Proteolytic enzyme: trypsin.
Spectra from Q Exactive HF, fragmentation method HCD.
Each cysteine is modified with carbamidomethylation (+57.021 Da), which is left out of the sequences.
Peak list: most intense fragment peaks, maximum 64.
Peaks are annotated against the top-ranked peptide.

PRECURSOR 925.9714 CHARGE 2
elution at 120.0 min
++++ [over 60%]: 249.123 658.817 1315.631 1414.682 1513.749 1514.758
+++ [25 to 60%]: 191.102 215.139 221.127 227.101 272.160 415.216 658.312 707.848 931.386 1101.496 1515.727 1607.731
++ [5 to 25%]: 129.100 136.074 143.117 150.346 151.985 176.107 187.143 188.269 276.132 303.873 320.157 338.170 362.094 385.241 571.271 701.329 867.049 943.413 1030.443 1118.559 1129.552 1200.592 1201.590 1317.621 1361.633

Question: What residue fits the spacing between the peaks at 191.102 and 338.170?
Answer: Gap 147.068: phenylalanine (F), residue mass 147.068.

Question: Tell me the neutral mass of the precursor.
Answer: 1849.928 Da [(m/z − 1.00728) × 2].

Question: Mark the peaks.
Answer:
191.102,y2 +TA
338.170,y3 +F
215.139,b2 +TL
272.160,b3 +G
385.241,b4 +I
1129.552,b10
1200.592,b11 +A
1315.631,b12 +D
658.312,b12++
1414.682,b13 +V
707.848,b13++
1513.749,b14 +V
320.157,y3-H2O
1361.633,y12-H2O
187.143,a2
221.127,internal FT-CO
249.123,internal FT
658.817,b12++ isotope
1201.590,b11 isotope
1514.758,b14 isotope

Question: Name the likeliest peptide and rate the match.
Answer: TLGISPFHEFADVVFTA, very high, 99%